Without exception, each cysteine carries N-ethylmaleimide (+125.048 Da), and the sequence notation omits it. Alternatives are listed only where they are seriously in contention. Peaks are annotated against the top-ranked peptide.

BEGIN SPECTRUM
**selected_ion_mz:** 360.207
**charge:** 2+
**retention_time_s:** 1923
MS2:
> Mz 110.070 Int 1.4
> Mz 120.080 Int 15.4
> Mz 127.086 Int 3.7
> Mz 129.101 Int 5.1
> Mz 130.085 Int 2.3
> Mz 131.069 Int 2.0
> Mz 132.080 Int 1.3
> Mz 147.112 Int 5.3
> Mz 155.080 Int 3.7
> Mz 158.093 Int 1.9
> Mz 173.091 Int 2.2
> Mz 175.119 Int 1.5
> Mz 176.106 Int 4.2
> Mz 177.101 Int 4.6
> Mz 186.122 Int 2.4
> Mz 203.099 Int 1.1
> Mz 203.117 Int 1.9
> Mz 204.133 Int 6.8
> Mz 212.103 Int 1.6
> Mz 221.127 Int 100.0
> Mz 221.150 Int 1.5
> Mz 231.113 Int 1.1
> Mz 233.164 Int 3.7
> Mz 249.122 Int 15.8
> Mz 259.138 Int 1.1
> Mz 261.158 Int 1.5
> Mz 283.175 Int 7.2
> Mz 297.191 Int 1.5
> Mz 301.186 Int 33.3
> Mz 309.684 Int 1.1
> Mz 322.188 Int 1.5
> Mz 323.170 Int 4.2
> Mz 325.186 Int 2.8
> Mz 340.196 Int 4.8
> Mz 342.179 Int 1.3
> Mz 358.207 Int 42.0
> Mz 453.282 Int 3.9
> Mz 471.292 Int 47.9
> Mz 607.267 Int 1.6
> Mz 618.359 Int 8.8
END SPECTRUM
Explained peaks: 147.112 y1 +K | 204.133 y2 +G | 301.186 y3 +P | 358.207 y4 +G | 471.292 y5 +L | 618.359 y6 +F | 309.684 y6^2 | 249.122 b2 +TF | 129.101 y1-H2O | 130.085 y1-NH3 | 186.122 y2-H2O | 283.175 y3-H2O | 340.196 y4-H2O | 231.113 b2-H2O | 221.127 a2 | 127.086 int GP-CO | 155.080 int GP | 212.103 int GPG | 233.164 int FL-CO | 261.158 int FL | 325.186 int LGPG | 120.080 imm F
Putative peptide: TFLGPGK, probability 99%
Modified residues: none
Calculated mass: 718.4014 Da
Intensity explained: 89%
Order taken from the database: none

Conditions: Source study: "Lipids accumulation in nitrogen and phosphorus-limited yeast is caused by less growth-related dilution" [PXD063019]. Species listed for the study: Yarrowia lipolytica and Rhodotorula toruloides. Sample details: strain: IFO0880; material: cells; method: label-free data-dependent acquisition, Orbitrap Fusion Lumos. The protease used was trypsin. The peptide ions were fragmented by HCD.